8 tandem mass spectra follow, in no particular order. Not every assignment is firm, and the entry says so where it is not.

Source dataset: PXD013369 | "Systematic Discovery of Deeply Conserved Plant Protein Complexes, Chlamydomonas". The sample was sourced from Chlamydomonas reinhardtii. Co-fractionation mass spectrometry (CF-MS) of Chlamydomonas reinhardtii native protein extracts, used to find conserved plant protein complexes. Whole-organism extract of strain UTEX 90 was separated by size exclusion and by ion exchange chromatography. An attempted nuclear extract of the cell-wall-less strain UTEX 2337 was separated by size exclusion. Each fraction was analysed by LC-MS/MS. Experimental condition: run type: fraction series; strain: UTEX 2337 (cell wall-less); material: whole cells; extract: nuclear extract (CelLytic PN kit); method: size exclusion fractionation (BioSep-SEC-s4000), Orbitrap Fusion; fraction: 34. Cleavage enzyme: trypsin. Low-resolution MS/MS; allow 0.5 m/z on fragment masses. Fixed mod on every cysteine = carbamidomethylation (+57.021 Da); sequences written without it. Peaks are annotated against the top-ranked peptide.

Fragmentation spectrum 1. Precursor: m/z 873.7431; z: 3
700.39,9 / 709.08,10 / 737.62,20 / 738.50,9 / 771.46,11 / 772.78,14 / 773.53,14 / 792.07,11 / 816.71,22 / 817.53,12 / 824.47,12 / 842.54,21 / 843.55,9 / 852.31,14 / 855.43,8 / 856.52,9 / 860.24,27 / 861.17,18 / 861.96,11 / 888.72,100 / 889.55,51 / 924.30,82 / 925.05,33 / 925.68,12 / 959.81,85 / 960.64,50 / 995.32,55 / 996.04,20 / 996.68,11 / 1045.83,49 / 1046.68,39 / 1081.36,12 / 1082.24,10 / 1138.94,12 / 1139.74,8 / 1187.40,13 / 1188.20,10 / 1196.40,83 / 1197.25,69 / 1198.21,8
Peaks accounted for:
m/z 709.08: y18^2
m/z 737.62: y19^2 +G
m/z 772.78: y20^2 +A
m/z 816.71: y21^2 +S
m/z 860.24: y22^2 +S
m/z 888.72: y23^2 +G
m/z 924.30: y24^2 +A
m/z 959.81: y25^2 +A
m/z 995.32: y26^2 +A
m/z 1045.83: y27^2 +T
m/z 1081.36: y28^2 +A
m/z 1138.94: y29^2 +D
m/z 1196.40: y30^2 +D
m/z 700.39: b7
m/z 771.46: b8 +A
m/z 842.54: b9 +A
m/z 855.43: y9-18
m/z 856.52: y9-17
m/z 824.47: b9-18
m/z 843.55: b9 M+1
Plausible peptides:
1) IIDDATAAAGSSAGSGGGGGGGGKGPGQAGMK isolated at M+2 (0.80)
2) IIDDATAAAGSSAGSGGGGGGGGKGPGQ[Deamidated]AGMK isolated at M+1 (0.05)
Protein: Uncharacterized protein (CHLRE_07g349400v5, A0A2K3DL85)

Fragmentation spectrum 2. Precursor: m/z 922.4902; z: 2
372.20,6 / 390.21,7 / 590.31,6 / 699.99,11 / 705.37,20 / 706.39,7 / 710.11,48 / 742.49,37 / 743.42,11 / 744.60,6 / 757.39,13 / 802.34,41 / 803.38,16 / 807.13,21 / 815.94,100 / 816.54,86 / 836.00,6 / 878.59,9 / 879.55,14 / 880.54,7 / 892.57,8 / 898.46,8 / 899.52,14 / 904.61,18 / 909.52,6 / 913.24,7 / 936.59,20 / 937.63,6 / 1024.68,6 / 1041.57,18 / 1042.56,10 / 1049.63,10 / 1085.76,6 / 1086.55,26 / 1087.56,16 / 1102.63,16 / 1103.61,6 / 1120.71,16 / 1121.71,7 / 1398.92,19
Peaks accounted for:
m/z 742.49: y8
m/z 879.55: y9 +H
m/z 936.59: y10 +G
m/z 1049.63: y11 +L
m/z 1120.71: y12 +A
m/z 710.11: y16^2
m/z 815.94: y18^2 +PN[Deamidated]
m/z 1102.63: b12
m/z 807.13: y18-18^2
m/z 743.42: y8 M+1
m/z 1121.71: y12 M+1
Plausible peptides:
1) VNPN[Deamidated]GGAIALGHPLGATGAR (0.85)
Mods: deamidation on N4 | Monoisotopic mass: 1842.9700 Da | Precursor mass error: -2.3 ppm | Explained intensity: 42% | Protein: acetyl-CoA C-acyltransferase (CHLRE_17g723650v5, A8J6J6) | Order not shown by the fragments: V1-N2, P3-N4, G5-I8, P13-R20

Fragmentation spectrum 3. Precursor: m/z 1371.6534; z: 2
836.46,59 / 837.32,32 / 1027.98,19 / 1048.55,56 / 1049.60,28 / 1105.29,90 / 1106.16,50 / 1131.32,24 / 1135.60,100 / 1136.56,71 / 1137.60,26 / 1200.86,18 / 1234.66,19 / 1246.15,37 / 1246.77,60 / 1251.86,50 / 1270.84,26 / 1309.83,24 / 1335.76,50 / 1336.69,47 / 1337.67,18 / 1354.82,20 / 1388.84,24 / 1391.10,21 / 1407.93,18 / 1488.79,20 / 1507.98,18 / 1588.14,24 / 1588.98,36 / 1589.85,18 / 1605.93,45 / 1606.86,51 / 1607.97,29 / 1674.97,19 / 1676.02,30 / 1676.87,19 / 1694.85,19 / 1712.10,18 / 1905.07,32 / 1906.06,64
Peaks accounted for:
m/z 836.46: y9
m/z 1048.55: y11 +PD
m/z 1135.60: y12 +S
m/z 1234.66: y13 +V
m/z 1335.76: y14 +T
m/z 1605.93: b15
m/z 1905.07: b18 +SPD
m/z 1388.84: b13-17
m/z 1488.79: b14-18
m/z 1674.97: b16-18
m/z 837.32: y9 M+1
m/z 1049.60: y11 M+1
m/z 1136.56: y12 M+1
m/z 1336.69: y14 M+1
m/z 1606.86: b15 M+1
Plausible peptides:
1) NNLVGHHGYVNTVTVSPDGSLCASGGK isolated at M+2 (0.50)
2) NNLVGHHGYVN[Deamidated]TVTVSPDGSLCASGGK isolated at M+1 (0.05)

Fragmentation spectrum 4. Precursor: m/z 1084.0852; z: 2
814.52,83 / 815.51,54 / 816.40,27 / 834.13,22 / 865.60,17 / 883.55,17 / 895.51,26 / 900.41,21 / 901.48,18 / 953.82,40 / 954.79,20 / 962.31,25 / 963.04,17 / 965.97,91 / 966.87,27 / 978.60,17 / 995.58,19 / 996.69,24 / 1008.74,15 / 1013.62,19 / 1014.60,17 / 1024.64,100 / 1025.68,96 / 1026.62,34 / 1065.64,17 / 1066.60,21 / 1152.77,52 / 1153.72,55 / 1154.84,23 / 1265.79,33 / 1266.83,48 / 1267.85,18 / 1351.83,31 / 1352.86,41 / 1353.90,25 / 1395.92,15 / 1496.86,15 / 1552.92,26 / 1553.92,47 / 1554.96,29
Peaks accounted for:
m/z 814.52: y7
m/z 1024.64: y9 +PI
m/z 1152.77: y10 +K
m/z 1265.79: y11 +I
m/z 1552.92: y14 +GTE
m/z 962.31: y17^2 +QEL
m/z 900.41: b8
m/z 1013.62: b9 +I
m/z 1351.83: b12 +KPI
m/z 883.55: b8-17
m/z 995.58: b9-18
m/z 815.51: y7 M+1
Plausible peptides:
1) IEQELGTEIKPIPAQIEEK isolated at M+2 (0.85)
2) IEQELGTEIKPIPAQ[Deamidated]IEEK isolated at M+1 (0.05)
Mods: none | Monoisotopic mass: 2164.1627 Da | Explained intensity: 36% | Protein: RNA helicase (CHLRE_04g223850v5, A8IT25) | Order not shown by the fragments: I1-E2, Q3-L5, G6-E8, P11-I12, P13-K19

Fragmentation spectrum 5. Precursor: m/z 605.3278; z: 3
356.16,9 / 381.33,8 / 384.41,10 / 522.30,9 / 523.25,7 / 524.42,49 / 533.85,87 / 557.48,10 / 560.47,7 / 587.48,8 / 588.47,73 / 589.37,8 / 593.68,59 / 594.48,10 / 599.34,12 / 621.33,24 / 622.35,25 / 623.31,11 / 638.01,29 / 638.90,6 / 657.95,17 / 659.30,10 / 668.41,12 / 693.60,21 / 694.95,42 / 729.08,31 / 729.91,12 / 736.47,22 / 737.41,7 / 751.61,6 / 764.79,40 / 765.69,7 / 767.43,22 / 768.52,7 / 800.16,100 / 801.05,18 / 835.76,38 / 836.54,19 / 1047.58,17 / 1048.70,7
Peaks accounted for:
m/z 657.95: y14^2
m/z 693.60: y15^2 +A
m/z 729.08: y16^2 +A
m/z 764.79: y17^2 +A
m/z 800.16: y18^2 +A
m/z 533.85: y18^3
m/z 835.76: y19^2 +A
m/z 557.48: y19^3
m/z 356.16: b5 or b10^2
m/z 622.35: y13^2 or b9-18
Plausible peptides:
1) AAAAAAAAAAAAQAEVAADKK isolated at M+2 (0.90)
Mods: none | Monoisotopic mass: 1810.9537 Da | Explained intensity: 41% | Protein: Uncharacterized protein (CHLRE_07g323450v5, A0A2K3DJ67) | Order not shown by the fragments: A8-K21

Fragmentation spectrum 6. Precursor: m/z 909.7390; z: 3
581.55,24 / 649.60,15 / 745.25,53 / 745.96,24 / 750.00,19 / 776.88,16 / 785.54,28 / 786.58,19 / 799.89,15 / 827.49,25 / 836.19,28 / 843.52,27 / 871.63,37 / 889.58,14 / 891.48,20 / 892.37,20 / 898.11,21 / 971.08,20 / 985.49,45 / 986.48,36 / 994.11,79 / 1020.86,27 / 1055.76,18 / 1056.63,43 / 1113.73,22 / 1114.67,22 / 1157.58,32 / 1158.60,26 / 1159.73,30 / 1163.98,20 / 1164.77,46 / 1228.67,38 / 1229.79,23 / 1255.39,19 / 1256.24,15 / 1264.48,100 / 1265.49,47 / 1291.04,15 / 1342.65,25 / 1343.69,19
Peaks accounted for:
m/z 827.49: y6
m/z 985.49: y8 +GT
m/z 1056.63: y9 +A
m/z 1157.58: y10 +T
m/z 1228.67: y11 +A
m/z 1342.65: y12 +N
m/z 971.08: y17^2
m/z 1020.86: y18^2 +V
m/z 1113.73: y20^2 +GE
m/z 1264.48: y23^2 +AET
m/z 750.00: b14^2
m/z 785.54: b15^2 +A
m/z 836.19: b16^2 +T
m/z 871.63: b17^2 +A
m/z 581.55: b17^3
m/z 1159.73: b22^2
m/z 1291.04: b24^2 +MM
m/z 898.11: y16-18^2
m/z 986.48: y8 M+1
m/z 1158.60: y10 M+1
m/z 1229.79: y11 M+1
m/z 1343.69: y12 M+1
Plausible peptides:
1) AQAETGEVKGHYLNATAGTCEEMMK isolated at M+1 (0.90)
2) AQAETGEVKGHYLN[Deamidated]ATAGTCEEMMK (0.05)
Mods: only the fixed ones | Monoisotopic mass: 2725.2146 Da | Explained intensity: 58% | Protein: Ribulose bisphosphate carboxylase large chain (rbcL, P00877) | Order not shown by the fragments: A1-Q2, A3-T5, G6-E7, K9-L13, G18-T19, C20-E22

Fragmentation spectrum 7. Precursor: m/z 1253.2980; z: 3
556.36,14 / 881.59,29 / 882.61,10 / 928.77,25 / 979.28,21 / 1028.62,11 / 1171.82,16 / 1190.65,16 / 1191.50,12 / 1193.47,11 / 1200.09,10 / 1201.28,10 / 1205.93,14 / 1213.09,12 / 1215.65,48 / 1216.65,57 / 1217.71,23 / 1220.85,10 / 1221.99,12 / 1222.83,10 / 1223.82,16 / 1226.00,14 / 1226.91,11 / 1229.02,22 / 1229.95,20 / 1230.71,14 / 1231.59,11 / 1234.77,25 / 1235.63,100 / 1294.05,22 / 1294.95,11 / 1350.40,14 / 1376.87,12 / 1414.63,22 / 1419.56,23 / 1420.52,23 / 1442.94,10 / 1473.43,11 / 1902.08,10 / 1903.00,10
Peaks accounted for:
m/z 556.36: y5
m/z 881.59: y8 +PLD
m/z 1028.62: y9 +F
m/z 928.77: y17^2
m/z 979.28: y18^2 +T
m/z 1235.63: y23^2
m/z 1294.05: y24^2 +D
m/z 1350.40: y25^2 +I
m/z 1414.63: y27^2 +GA
m/z 1171.82: b11
m/z 1902.08: b18
m/z 1376.87: y26-18^2
m/z 882.61: y8 M+1
m/z 1903.00: b18 M+1
Plausible peptides:
1) ALELLNYLGAIDDDGNLTPVGNIMSEFPLDPQLAK isolated at M+1 (0.75)
2) ALELLNYLGAIDDDGNLTPVGN[Deamidated]IMSEFPLDPQLAK (0.05)
3) ALELLNYLGAIDDDGN[Deamidated]LTPVGNIMSEFPLDPQLAK (0.05)
Protein: RNA helicase (CHLRE_03g182950v5, A0A2K3DXU4)

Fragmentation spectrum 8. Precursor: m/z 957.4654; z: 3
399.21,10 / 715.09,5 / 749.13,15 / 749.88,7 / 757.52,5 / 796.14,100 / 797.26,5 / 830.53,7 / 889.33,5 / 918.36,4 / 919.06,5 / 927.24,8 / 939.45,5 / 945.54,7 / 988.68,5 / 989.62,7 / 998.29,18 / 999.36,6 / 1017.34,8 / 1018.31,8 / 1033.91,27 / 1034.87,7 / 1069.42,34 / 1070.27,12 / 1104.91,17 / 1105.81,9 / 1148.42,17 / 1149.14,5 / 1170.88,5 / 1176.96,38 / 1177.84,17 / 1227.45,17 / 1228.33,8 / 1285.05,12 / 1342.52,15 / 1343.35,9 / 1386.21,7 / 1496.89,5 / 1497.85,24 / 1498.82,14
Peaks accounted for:
m/z 927.24: y19^2
m/z 998.29: y21^2 +AA
m/z 1033.91: y22^2 +A
m/z 1069.42: y23^2 +A
m/z 1104.91: y24^2 +A
m/z 1148.42: y25^2 +S
m/z 1176.96: y26^2 +G
m/z 1227.45: y27^2 +T
m/z 1285.05: y28^2 +D
m/z 1342.52: y29^2 +D
m/z 1017.34: b12
m/z 945.54: b22^2
m/z 399.21: b4-18
Plausible peptides:
1) VSDDTGSAAAAAAAATASDSTPTPVAPSRPR isolated at M+1 (0.90)
Mods: none | Monoisotopic mass: 2868.3850 Da | Explained intensity: 42% | Protein: 5'-3' exonuclease domain-containing protein (CHLRE_03g205809v5, A0A2K3DZQ4) | Order not shown by the fragments: V1-S2, A13-P22, T23-R31